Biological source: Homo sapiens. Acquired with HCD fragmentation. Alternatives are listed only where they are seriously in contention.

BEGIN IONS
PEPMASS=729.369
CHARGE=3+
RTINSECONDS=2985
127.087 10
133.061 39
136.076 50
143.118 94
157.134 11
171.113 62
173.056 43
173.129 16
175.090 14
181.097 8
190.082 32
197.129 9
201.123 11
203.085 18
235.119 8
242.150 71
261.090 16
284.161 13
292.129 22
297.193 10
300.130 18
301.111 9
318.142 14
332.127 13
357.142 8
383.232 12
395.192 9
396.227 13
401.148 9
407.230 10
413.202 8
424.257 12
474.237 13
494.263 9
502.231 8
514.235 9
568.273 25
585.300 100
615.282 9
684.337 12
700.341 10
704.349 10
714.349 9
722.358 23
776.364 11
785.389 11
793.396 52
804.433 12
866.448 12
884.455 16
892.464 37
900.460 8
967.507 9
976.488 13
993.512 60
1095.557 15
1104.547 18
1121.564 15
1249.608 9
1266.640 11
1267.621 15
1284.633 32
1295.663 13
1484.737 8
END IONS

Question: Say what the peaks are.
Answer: 585.300 is y6; 143.118 is a2; 242.150 is b3; 171.113 is b2; 993.512 is y10; 793.396 is y8; 136.076 is immonium Y; 173.056 is y2-NH3; 133.061 is y1; 892.464 is y9; 190.082 is y2; 1284.633 is y12; 568.273 is y6-NH3; 722.358 is y7; 292.129 is internal-YQ; 300.130 is y3-H2O; 1104.547 is y11-NH3; 203.085 is internal-AM; 173.129 is internal-SI-CO; 884.455 is b9-H2O; 261.090 is internal-ME; 1121.564 is y11; 318.142 is y3; 175.090 is internal-AM-CO; 474.237 is a5; 976.488 is y10-NH3; 396.227 is internal-PGIQ; 332.127 is internal-AME; 684.337 is b7-H2O; 785.389 is b8-H2O; 201.123 is internal-SI; 776.364 is y8-NH3; 301.111 is y3-NH3; 1484.737 is y14; 235.119 is internal-HP; 502.231 is b5

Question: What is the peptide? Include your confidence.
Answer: GIAMESITVYQTVAHPGIQGN
ID confidence: near certain, 99%
Other contenders: -

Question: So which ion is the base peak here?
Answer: m/z 585.300, ion y6, the last 6 residues (PGIQGN), charge 1+.